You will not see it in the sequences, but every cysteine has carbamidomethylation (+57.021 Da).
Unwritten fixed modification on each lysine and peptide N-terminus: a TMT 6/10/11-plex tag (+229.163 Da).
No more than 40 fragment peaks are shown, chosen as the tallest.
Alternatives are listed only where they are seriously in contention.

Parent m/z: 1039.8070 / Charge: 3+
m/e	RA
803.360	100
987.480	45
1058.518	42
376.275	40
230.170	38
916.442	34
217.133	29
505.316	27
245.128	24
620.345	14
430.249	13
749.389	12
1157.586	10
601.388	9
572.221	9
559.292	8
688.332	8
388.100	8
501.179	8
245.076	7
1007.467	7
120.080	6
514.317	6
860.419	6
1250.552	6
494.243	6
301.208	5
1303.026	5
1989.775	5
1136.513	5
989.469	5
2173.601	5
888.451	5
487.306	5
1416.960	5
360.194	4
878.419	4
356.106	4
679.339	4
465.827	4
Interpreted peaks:
- 376.275: y1 +K
- 505.316: y2 +E
- 620.345: y3 +D
- 749.389: y4 +E
- 1007.467: y6 +EE
- 1136.513: y7 +E
- 1250.552: y8 +N
- 301.208: b1 +A
- 430.249: b2 +E
- 559.292: b3 +E
- 688.332: b4 +E
- 803.360: b5 +D
- 916.442: b6 +L
- 987.480: b7 +A
- 1058.518: b8 +A
- 1157.586: b9 +V
- 487.306: y2-H2O
- 860.419: y5-H2O
- 989.469: y6-H2O
- 888.451: a6
- 217.133: internal-PF-CO
- 245.076: internal-ED
- 245.128: internal-PF
- 120.080: Imm-F
- 230.170: tag ion
Peptide call: AEEEDLAAVPFLAS[+79.9663]DNEEEEDEK
How sure: confident
Molecular formula: C124[13C]8H204N27[15N]2O55P
Monoisotopic mass: 3116.4004 Da
Error: -0.4 ppm
Bond coverage: 16 of 22
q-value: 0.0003
From protein: E3 ubiquitin-protein ligase HERC2 (HERC2, O95714)
Organism: Homo sapiens
Observed mass: 3116.399 Da

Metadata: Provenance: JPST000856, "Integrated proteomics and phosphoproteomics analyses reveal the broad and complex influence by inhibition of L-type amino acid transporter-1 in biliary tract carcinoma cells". Sample organism: Homo sapiens. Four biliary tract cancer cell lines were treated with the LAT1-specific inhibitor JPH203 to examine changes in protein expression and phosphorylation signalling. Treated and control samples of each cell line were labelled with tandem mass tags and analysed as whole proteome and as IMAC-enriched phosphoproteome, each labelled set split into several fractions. Digestion enzyme: trypsin. Note that the instrument was Q Exactive.